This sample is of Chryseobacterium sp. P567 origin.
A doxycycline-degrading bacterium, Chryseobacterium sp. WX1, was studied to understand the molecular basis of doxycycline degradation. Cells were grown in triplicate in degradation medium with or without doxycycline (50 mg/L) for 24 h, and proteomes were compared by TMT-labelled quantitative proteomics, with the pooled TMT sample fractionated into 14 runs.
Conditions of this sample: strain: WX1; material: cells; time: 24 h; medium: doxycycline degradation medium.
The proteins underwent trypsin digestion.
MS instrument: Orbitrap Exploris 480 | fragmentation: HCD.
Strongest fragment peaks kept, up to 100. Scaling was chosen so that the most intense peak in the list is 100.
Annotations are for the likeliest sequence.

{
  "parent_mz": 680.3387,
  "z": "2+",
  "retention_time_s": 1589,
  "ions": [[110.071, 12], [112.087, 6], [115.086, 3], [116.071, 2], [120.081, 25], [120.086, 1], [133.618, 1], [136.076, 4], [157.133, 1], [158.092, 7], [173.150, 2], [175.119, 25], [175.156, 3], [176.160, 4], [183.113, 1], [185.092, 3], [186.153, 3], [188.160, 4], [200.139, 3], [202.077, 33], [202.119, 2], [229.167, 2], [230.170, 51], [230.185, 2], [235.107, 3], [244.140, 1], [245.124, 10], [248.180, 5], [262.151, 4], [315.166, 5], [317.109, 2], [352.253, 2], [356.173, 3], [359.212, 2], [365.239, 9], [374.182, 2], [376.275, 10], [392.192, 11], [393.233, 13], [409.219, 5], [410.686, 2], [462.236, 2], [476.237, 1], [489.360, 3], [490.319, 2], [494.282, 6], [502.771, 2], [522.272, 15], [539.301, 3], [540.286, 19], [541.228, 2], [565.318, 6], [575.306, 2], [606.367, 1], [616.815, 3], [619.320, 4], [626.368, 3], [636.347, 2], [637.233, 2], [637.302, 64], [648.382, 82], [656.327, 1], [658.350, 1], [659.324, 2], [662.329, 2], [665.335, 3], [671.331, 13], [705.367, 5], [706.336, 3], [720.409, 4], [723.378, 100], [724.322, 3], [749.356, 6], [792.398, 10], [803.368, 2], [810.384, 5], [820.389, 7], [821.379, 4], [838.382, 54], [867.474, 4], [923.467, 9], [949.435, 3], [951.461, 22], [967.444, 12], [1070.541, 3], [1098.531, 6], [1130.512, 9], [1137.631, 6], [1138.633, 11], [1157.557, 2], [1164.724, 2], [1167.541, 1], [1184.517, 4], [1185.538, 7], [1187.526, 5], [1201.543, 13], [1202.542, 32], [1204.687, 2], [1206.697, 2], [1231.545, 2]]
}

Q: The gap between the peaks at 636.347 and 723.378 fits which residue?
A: It works out to 87.031, which fits serine (S) (residue mass 87.032).

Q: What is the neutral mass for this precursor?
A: The expression (m/z − 1.00728) × 2 evaluates to 1358.663 Da.

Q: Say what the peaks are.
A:
- y6, 723.378
- b3, 637.302
- b5, 838.382
- intact tag, 230.170
- imm. F, 120.081
- y1, 175.119
- b6, 951.461
- b2, 522.272
- precursor-H2O 2+, 671.331
- b1, 393.233
- y8, 967.444
- y3-NH3, 392.192
- y2-NH3, 245.124
- a6, 923.467
- a1, 365.239
- y7-H2O, 820.389
- y1-NH3, 158.092
- b7, 1098.531
- imm. R-NH3, 112.087
- a2, 494.282
- a5, 810.384
- internal-SNI, 315.166
- y6-H2O, 705.367
- y3, 409.219
- imm. Y, 136.076
- y7-NH3, 821.379
- y5-NH3, 619.320
- y2, 262.151
- a7, 1070.541
- internal-FS, 235.107
- y8-H2O, 949.435
- y5, 636.347
- internal-SNIF, 462.236
- internal-N[Deamidated]SN, 317.109
- y2-H2O, 244.140
- b8-H2O, 1167.541

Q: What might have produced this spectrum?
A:
1. [TMT6plex]-YEN[Deamidated]SNIFSR (0.99)

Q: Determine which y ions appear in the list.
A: y1, y2, y3, y5, y6 and y8.